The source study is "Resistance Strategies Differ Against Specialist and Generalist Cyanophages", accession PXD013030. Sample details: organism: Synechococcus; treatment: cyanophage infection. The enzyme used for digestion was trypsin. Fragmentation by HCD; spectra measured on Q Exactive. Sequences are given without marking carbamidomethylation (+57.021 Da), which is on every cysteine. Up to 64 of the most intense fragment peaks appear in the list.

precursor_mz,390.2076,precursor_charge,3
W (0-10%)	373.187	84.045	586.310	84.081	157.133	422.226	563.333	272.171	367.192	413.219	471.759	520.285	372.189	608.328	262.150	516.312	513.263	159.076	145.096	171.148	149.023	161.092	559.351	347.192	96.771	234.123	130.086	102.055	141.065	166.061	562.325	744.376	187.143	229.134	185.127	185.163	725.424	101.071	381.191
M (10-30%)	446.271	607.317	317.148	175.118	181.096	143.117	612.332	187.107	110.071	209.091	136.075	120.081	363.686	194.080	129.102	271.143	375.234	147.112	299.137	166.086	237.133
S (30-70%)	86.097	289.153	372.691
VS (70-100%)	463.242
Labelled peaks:
y1+ 175.12
y2+ 272.17
y4+ 520.29
y5+ 607.32
y6+ 744.38
y6++ 372.69
y7++ 422.23
y8++ 471.76
y9+++ 347.19
y6-H2O++ 363.69
y7-H2O++ 413.22
y8-NH3++ 463.24
b2-H2O+ 209.09
a1+ 102.06
Imm-E-H2O 84.05
Imm-H 110.07
Imm-F 120.08
Interpretation: EPVVHSFTPR (99%)
Modified residues: none
Calculated mass: 1167.6037 Da
Matched intensity: 37%
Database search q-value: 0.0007
Residues the ladder does not order: F7-T8
Apparently also in the isolation window: KPTGEVLAISR (3+), giving y2+ 262.15, y3+ 375.23, y4+ 446.27, b5+ 513.26, y5+ 559.35, b6+ 612.33